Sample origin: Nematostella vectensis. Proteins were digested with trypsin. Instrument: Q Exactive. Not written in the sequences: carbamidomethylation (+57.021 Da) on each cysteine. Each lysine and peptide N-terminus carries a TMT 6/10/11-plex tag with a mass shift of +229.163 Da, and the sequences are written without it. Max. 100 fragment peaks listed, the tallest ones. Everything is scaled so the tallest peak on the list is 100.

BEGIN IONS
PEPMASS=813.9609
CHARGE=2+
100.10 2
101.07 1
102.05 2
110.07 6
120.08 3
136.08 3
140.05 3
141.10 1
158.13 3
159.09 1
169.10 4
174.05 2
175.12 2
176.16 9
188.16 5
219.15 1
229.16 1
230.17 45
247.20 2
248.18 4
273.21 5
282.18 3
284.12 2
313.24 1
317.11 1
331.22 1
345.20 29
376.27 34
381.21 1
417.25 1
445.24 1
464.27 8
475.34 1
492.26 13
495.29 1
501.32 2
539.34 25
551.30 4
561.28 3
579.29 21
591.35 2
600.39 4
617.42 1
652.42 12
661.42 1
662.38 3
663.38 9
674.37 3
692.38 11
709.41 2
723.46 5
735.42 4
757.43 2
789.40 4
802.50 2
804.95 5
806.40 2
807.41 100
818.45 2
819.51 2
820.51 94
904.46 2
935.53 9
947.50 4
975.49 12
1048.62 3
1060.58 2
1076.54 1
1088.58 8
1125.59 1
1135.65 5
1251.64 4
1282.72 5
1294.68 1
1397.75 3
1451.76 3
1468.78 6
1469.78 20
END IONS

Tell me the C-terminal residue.
Lysine, K.

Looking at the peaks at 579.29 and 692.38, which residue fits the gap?
The two peaks differ by 113.09; this matches leucine or isoleucine (L/I), residue mass 113.08.

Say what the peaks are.
120.08 imm F; 136.08 imm Y; 141.10 int PA-CO; 169.10 int PA; 230.17 cleaved tag; 282.18 int PAL; 284.12 int DPA; 345.20 b1; 376.27 y1; 445.24 int PALY; 464.27 a2; 492.26 b2; 539.34 y2; 551.30 a3; 561.28 b3-H2O; 579.29 b3; 652.42 y3; 674.37 b4-H2O; 692.38 b4; 723.46 y4; 789.40 b5-H2O; 804.95 precursor-H2O++; 807.41 b5; 820.51 y5; 904.46 b6; 935.53 y6; 947.50 a7; 975.49 b7; 1048.62 y7; 1060.58 a8; 1088.58 b8; 1135.65 y8; 1251.64 b9; 1282.72 y9

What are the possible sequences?
DFSLDPALYK (0.99)

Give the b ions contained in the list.
b1, b2, b3, b4, b5, b6, b7, b8 and b9.